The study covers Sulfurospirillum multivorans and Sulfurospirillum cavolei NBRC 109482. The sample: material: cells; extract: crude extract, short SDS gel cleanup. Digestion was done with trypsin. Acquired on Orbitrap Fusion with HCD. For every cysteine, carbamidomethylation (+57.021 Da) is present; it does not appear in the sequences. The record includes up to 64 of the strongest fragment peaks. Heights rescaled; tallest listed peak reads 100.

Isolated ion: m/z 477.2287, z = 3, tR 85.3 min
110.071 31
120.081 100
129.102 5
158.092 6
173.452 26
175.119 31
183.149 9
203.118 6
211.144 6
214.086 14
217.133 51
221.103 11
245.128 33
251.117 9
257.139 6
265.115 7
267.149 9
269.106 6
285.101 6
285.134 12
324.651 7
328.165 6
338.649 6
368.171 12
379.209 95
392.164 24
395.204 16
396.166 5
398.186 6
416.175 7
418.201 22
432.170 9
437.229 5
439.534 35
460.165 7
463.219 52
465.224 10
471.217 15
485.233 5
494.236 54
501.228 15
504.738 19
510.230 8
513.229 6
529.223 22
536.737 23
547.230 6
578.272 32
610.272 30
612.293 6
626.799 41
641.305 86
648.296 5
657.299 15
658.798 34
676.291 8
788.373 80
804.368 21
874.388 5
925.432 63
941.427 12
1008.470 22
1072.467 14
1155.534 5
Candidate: IPFM(ox)HFFDGFR
How sure: 99%
Not ruled out: -
Elemental formula: C70H92N16O15S
Precursor mass error: -0.4 ppm
Explained intensity: 77%
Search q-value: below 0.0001
Protein match: Pyruvate-ferredoxin/flavodoxin oxidoreductase (por, A0AA86AQI5)
Position in protein: 165-175
Taxon: Sulfurospirillum multivorans
Order not shown by the fragments: G9-F10
Peaks accounted for: 110.07 is immonium H | 120.08 is immonium F | 158.09 is y1-17 | 175.12 is y1 | 183.15 is a2 | 211.14 is b2 | 217.13 is internal PF-28 | 245.13 is internal PF | 257.14 is internal HF-28 | 285.10 is internal M(ox)H | 285.13 is internal HF | 379.21 is y3 | 392.16 is internal PFM(ox) | 432.17 is internal FM(ox)H | 439.53 is y10^3 | 463.22 is y7^2 | 494.24 is y4 | 504.74 is y8-64^2 | 529.22 is internal PFM(ox)H | 536.74 is y8^2 | 547.23 is internal HFFD | 578.27 is y9-64^2 | 610.27 is y9^2 | 626.80 is y10-64^2 | 641.31 is y5 | 658.80 is y10^2 | 676.29 is internal PFM(ox)HF | 788.37 is y6 | 925.43 is y7 | 1008.47 is y8-64 | 1072.47 is y8 | 1155.53 is y9-64